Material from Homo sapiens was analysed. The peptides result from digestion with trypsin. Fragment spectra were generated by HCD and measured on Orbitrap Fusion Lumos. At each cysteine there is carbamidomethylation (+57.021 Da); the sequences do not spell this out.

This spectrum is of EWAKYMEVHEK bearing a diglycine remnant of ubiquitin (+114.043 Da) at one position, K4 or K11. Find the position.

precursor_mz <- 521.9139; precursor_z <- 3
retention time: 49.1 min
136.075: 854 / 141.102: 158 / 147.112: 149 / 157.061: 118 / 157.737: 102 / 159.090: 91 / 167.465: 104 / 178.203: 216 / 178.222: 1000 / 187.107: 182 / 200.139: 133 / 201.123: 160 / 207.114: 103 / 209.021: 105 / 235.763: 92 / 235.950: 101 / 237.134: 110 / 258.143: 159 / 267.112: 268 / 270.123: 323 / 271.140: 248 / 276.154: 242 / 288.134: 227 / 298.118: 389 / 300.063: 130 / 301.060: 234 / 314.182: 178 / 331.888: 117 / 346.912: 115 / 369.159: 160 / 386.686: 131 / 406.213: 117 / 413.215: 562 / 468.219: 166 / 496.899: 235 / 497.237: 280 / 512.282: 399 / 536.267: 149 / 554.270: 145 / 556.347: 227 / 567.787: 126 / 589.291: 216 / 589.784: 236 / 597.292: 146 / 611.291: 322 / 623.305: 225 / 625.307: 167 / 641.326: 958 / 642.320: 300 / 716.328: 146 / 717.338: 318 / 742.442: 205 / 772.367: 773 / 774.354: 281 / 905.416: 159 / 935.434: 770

Fits K4, not K11: y5 at 641.326, y6 at 772.367 and y7 at 935.434. Answer: K4 (EWAK[+114.0429]YMEVHEK).

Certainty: 0.99
Peak annotations: y1 +K (147.112) | y2 +E (276.154) | y3 +H (413.215) | y3 2+ (207.114) | y4 +V (512.282) | y5 +E (641.326) | y6 +M (772.367) | y6 2+ (386.686) | y7 +Y (935.434) | y7 2+ (468.219) | y8 2+ +K[+114.0429] (589.291) | y2-H2O (258.143) | b2-H2O (298.118) | b3-H2O (369.159) | b4-H2O (611.291) | b5-H2O (774.354) | a2 (288.134) | internal-VH (237.134) | internal-AK[+114.0429] (314.182) | imm(Y) (136.075) | imm(W) (159.090)